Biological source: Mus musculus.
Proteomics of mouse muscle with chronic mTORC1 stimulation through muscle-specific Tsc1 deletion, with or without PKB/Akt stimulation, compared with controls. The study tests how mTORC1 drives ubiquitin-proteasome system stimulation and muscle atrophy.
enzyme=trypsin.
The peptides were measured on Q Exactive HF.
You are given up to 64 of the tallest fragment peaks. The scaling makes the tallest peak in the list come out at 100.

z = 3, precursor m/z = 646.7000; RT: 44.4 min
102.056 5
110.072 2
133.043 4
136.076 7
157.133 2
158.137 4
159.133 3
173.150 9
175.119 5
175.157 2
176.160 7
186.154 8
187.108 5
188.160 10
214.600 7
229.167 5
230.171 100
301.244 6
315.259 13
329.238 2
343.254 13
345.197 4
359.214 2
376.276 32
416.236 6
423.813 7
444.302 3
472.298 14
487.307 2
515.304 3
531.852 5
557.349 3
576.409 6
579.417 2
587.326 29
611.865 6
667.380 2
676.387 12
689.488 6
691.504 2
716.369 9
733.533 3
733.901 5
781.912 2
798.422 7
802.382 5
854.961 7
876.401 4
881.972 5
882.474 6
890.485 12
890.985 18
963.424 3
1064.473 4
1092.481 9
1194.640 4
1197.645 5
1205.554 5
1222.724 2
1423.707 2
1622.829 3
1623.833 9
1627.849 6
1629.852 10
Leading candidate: [+229.1629]-LEDEC[+57.0215]SELK[+229.1629]K[+229.1629]
Confidence: near certain
Alternative assignments: none found
Molecular formula: C75[13C]12H147N16[15N]3O27S
Calculated monoisotopic mass: 1937.0748 Da
Explained intensity: 59%
Cleavages seen: 9 of 9
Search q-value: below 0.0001
Order not fixed by the main ion series: none
Assignments: 376.276 y1 +K[+229.1629], 733.533 y2 +K[+229.1629], 423.813 y3++ +L, 531.852 y5++ +SE, 1222.724 y6 +C[+57.0215], 611.865 y6++, 676.387 y7++ +E, 733.901 y8++ +D, 798.422 y9++ +E, 343.254 b1 +[+229.1629]-L, 472.298 b2 +E, 587.326 b3 +D, 716.369 b4 +E, 876.401 b5 +C[+57.0215], 963.424 b6 +S, 1092.481 b7 +E, 1205.554 b8 +L, 781.912 b9++ +K[+229.1629], 667.380 y7-H2O++, 315.259 a1, 444.302 a2, 1064.473 a7, 102.056 immonium E, 133.043 immonium C(cam), 230.171 intact tag